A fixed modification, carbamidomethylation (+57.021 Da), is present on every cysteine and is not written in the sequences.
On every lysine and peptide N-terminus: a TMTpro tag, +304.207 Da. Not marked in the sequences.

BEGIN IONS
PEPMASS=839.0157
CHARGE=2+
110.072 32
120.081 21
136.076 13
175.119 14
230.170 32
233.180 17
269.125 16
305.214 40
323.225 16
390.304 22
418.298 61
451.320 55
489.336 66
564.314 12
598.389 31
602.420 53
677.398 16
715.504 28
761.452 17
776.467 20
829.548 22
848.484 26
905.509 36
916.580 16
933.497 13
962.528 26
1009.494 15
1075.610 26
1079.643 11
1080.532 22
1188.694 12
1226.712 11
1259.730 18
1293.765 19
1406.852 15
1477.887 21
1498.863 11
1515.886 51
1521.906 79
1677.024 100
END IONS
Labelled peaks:
- 451.320: y1
- 598.389: y2
- 761.452: y3
- 848.484: y4
- 962.528: y5
- 1075.610: y6
- 1188.694: y7
- 1259.730: y8
- 418.298: b1
- 489.336: b2
- 602.420: b3
- 715.504: b4
- 829.548: b5
- 916.580: b6
- 1079.643: b7
- 1226.712: b8
- 390.304: a1
- 1677.024: prec
- 120.081: imm(F)
- 136.076: imm(Y)
- 305.214: whole tag
Best candidate: LAILNSYFK 99%
Modifications: only the fixed ones
Theoretical neutral mass: 1676.0158 Da
Error: +0.6 ppm
Matched intensity: 60%
Bond coverage: 8 of 8
Protein match: L-amino-acid oxidase (PAOX, A0A9F2QYX1)
Position in protein: 164-172
Species: Python bivittatus
Neutral mass: 1676.017 Da
Order taken from the database: none

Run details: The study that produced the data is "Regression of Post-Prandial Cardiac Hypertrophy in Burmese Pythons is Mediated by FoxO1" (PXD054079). Species of origin: Python bivittatus. Sample details: material: heart ventricle tissue; mixed: pooled feeding timepoints (TMT multiplex). Digestion protease: trypsin. The mass spectrometer was Q Exactive HF-X. Multiply charged fragments may be listed at their singly charged m/z, since the data were charge-deconvoluted.